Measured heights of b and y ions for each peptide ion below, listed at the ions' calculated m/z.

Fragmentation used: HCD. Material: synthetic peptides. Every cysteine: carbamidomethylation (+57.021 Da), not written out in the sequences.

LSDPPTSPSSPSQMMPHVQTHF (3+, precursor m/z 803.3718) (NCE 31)
```
pic 166.086 intensité 4 "y1"
pic 201.123 intensité 7 "b2"
pic 303.145 intensité 15 "y2"
pic 316.150 intensité 14 "b3"
pic 384.693 intensité 8 "y6++"
pic 404.193 intensité 14 "y3"
pic 413.203 intensité 8 "b4"
pic 433.219 intensité 36 "y7++"
pic 532.251 intensité 17 "y4"
pic 631.320 intensité 15 "y5"
pic 698.336 intensité 100 "b7"
pic 720.332 intensité 19 "y12++"
pic 763.848 intensité 9 "y13++"
pic 768.379 intensité 15 "y6"
pic 855.890 intensité 54 "y15++"
pic 865.432 intensité 89 "y7"
pic 899.406 intensité 21 "y16++"
pic 949.930 intensité 5 "y17++"
pic 996.472 intensité 23 "y8"
pic 998.456 intensité 29 "y18++"
pic 1046.983 intensité 17 "y19++"
pic 1127.512 intensité 10 "y9"
pic 1439.656 intensité 20 "y12"
pic 1526.688 intensité 5 "y13"
```

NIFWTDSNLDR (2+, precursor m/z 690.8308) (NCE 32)
```
pic 175.119 intensité 21 "y1"
pic 228.134 intensité 54 "b2"
pic 290.146 intensité 3 "y2"
pic 375.203 intensité 29 "b3"
pic 403.230 intensité 2 "y3"
pic 503.733 intensité 2 "y8++"
pic 517.273 intensité 4 "y4"
pic 561.282 intensité 3 "b4"
pic 577.267 intensité 1 "y9++"
pic 604.305 intensité 35 "y5"
pic 662.330 intensité 1 "b5"
pic 719.332 intensité 23 "y6"
pic 820.380 intensité 76 "y7"
pic 978.432 intensité 1 "b8"
pic 1006.459 intensité 78 "y8"
pic 1153.527 intensité 100 "y9"
pic 1266.611 intensité 1 "y10"
```

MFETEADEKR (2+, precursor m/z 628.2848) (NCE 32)
```
pic 175.119 intensité 20 "y1"
pic 279.116 intensité 48 "b2"
pic 303.214 intensité 22 "y2"
pic 309.664 intensité 1 "y5++"
pic 408.159 intensité 16 "b3"
pic 424.709 intensité 11 "y7++"
pic 432.257 intensité 23 "y3"
pic 489.230 intensité 10 "y8++"
pic 509.206 intensité 3 "b4"
pic 547.283 intensité 17 "y4"
pic 562.765 intensité 24 "y9++"
pic 618.321 intensité 45 "y5"
pic 638.249 intensité 2 "b5"
pic 747.363 intensité 41 "y6"
pic 848.411 intensité 91 "y7"
pic 977.453 intensité 100 "y8"
pic 1124.522 intensité 28 "y9"
```

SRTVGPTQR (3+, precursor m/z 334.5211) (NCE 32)
```
pic 175.119 intensité 100 "y1"
pic 244.140 intensité 11 "b2"
pic 251.143 intensité 8 "y4++"
pic 303.178 intensité 9 "y2"
pic 345.188 intensité 22 "b3"
pic 404.225 intensité 26 "y3"
pic 444.257 intensité 8 "b4"
pic 501.278 intensité 36 "y4"
pic 558.299 intensité 6 "y5"
```

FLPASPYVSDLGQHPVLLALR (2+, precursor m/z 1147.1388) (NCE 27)
```
pic 175.119 intensité 4 "y1"
pic 261.160 intensité 4 "b2"
pic 288.203 intensité 3 "y2"
pic 358.213 intensité 3 "b3"
pic 359.240 intensité 5 "y3"
pic 429.250 intensité 3 "b4"
pic 472.324 intensité 4 "y4"
pic 516.282 intensité 6 "b5"
pic 585.408 intensité 2 "y5"
pic 613.334 intensité 1 "b6"
pic 776.398 intensité 2 "b7"
pic 781.529 intensité 20 "y7"
pic 875.466 intensité 5 "b8"
pic 889.502 intensité 32 "y16++"
pic 918.588 intensité 10 "y8"
pic 933.018 intensité 14 "y17++"
pic 962.498 intensité 1 "b9"
pic 968.536 intensité 1 "y18++"
pic 1017.063 intensité 100 "y19++"
pic 1046.647 intensité 2 "y9"
pic 1073.605 intensité 2 "y20++"
pic 1077.525 intensité 2 "b10"
pic 1103.668 intensité 12 "y10"
pic 1190.609 intensité 2 "b11"
pic 1216.752 intensité 8 "y11"
pic 1331.779 intensité 3 "y12"
pic 1375.689 intensité 1 "b13"
pic 1418.811 intensité 12 "y13"
pic 1512.748 intensité 5 "b14"
pic 1517.880 intensité 3 "y14"
pic 1680.943 intensité 1 "y15"
pic 1777.996 intensité 12 "y16"
pic 1865.028 intensité 2 "y17"
pic 1935.037 intensité 1 "b18"
pic 1936.065 intensité 2 "y18"
```